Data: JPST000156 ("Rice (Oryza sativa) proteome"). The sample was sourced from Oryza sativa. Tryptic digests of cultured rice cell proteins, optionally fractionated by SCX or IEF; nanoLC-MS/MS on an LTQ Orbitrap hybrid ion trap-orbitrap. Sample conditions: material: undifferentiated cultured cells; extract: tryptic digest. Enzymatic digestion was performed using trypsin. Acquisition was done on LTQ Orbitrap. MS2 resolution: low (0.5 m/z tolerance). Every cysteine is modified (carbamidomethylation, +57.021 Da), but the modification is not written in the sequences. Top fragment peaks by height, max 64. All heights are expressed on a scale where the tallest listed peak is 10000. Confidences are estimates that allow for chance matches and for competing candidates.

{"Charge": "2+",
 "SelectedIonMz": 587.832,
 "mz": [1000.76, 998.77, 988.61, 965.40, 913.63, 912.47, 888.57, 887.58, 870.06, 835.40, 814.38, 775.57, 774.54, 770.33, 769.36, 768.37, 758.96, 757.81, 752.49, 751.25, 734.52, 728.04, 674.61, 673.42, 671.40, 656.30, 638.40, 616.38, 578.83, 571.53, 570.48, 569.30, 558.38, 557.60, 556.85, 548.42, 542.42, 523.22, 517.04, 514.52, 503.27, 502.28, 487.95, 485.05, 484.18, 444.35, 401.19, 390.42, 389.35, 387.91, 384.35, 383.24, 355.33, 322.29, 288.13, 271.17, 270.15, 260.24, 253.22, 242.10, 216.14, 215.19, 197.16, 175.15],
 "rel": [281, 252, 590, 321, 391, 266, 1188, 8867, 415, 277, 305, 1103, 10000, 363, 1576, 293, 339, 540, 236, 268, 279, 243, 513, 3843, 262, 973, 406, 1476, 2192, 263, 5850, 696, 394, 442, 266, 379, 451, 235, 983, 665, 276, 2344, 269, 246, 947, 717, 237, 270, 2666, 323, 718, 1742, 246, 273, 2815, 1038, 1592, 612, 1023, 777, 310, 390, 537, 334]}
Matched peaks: 175.15 = y1 +R; 389.35 = y3 +TL; 616.38 = y5 +NI; 673.42 = y6 +G; 774.54 = y7 +T; 887.58 = y8 +I; 988.61 = y9 +T; 401.19 = b3 +WTI; 1000.76 = b9; 383.24 = b3-18; 484.18 = b4-18; 768.37 = b7-18; 769.36 = b7-17; 260.24 = a2; 270.15 = b2-18 or y2-18; 288.13 = b2 or y2; 502.28 = b4 or y4; 656.30 = b6-17 or y6-17; 578.83 = precursor-18^2; 390.42 = y3 M+1; 485.05 = b4-18 M+1; 674.61 = y6 M+1; 770.33 = b7-17 M+1; 775.57 = y7 M+1; 888.57 = y8 M+1
Best candidate: WTITGNITLR
Conf.: 99%
Modified residues: none | Monoisotopic mass: 1173.6506 Da | Intensity explained: 68% | Bond coverage: 7 of 9 | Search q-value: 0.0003 | Neutral mass: 1173.649 Da